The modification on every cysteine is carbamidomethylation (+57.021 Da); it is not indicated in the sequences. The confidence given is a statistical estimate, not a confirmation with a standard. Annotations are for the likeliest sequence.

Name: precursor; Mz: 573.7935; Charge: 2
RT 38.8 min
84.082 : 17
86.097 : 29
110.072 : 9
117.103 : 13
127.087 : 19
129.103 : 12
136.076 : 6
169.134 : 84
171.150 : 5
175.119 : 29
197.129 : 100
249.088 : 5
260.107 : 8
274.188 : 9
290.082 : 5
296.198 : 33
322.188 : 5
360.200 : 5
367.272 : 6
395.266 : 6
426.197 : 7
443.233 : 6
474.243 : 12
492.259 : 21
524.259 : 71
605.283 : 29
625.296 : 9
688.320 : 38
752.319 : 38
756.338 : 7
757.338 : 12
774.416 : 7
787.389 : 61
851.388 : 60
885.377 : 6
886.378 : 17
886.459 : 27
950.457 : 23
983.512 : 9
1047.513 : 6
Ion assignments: 175.119 is y1 +R | 360.200 is y3 +AN | 474.243 is y4 +N | 605.283 is y5 +M | 752.319 is y6 +M(ox) | 851.388 is y7 +V | 426.197 is y7^2 | 950.457 is y8 +V | 1047.513 is y9 +P | 524.259 is y9^2 | 197.129 is b2 +VP | 296.198 is b3 +V | 395.266 is b4 +V | 787.389 is b7 +M(ox)MN | 688.320 is y6-CH4SO | 886.459 is y8-CH4SO | 983.512 is y9-CH4SO | 492.259 is y9-CH4SO^2 | 169.134 is a2 | 367.272 is a4 | 443.233 is internal-PVVM(ox)
Best hit: VPVVM(ox)MNANR, 0.98
Monoisotopic mass: 1145.5685 Da; Cleavages seen: 8 of 9; Measured neutral mass: 1145.572 Da; Order taken from the database: A8-N9

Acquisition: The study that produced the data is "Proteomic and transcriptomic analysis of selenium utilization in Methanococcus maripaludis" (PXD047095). Sample organism: Methanococcus maripaludis. Proteolysis was carried out with trypsin. Acquisition details: instrument Q Exactive, fragmentation HCD.